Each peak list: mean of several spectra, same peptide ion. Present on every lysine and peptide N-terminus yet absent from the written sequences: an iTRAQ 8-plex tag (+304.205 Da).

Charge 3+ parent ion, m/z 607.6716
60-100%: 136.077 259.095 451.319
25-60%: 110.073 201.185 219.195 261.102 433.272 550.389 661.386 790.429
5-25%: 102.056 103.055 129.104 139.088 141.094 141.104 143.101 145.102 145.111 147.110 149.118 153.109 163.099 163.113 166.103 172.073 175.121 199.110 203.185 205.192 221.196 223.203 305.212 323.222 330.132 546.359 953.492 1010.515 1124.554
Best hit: QIDEYGNFVK
Chance of being right: 0.99
Next best: none close
Mods: only the fixed ones
Calculated monoisotopic mass: 1819.9930 Da
Bonds covered: 9 of 9
Protein match: Aspartate--tRNA ligase (aspS, P21889)
Position in protein: 333-342
Taxon: Escherichia coli
Residues the ladder does not order: none
Assigned peaks:
ion	m/z
immonium E	102.056
immonium Y	136.077
GN internal	172.073
tag ion	305.212
b1	433.272
y1	451.319
b2	546.359
y2	550.389
b3	661.386
b4	790.429
b5	953.492
b6	1010.515
b7	1124.554

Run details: Sample species: Escherichia coli. MS2 fragmentation method: HCD.